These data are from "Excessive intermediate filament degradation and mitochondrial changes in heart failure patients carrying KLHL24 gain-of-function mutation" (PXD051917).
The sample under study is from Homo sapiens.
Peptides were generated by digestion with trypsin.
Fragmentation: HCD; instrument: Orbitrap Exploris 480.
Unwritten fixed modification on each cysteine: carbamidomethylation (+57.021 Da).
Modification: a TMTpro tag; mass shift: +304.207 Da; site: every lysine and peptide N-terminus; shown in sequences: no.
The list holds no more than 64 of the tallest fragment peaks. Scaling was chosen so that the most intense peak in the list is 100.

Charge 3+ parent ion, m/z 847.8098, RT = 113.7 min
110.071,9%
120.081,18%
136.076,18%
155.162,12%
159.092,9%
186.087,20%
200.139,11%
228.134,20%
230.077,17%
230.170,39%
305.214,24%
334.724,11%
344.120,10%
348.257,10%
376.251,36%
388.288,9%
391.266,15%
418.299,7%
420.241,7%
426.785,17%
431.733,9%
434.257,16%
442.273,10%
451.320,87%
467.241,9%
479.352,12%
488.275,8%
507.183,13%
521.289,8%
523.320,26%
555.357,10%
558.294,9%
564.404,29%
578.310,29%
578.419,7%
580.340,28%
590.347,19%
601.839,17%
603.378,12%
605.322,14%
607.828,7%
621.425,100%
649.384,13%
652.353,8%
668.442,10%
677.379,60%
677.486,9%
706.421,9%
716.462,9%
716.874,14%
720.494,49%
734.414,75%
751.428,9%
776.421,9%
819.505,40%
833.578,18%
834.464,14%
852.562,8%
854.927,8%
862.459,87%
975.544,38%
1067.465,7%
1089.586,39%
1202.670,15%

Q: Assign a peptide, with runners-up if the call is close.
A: ESGVGQININDNYLVGLK
Match probability: 99%

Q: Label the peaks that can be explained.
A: 451.320: y1+; 564.404: y2+; 621.425: y3+; 720.494: y4+; 833.578: y5+; 434.257: b1+; 521.289: b2+; 578.310: b3+; 677.379: b4+; 862.459: b6+; 975.544: b7+; 1089.586: b8+; 1202.670: b9+; 649.384: a4+; 834.464: a6+; 186.087: int. GQ; 200.139: int. IN-CO; 228.134: int. IN; 230.077: int. ND; 344.120: int. NDN; 507.183: int. NDNY; 136.076: immonium Y; 305.214: tag ion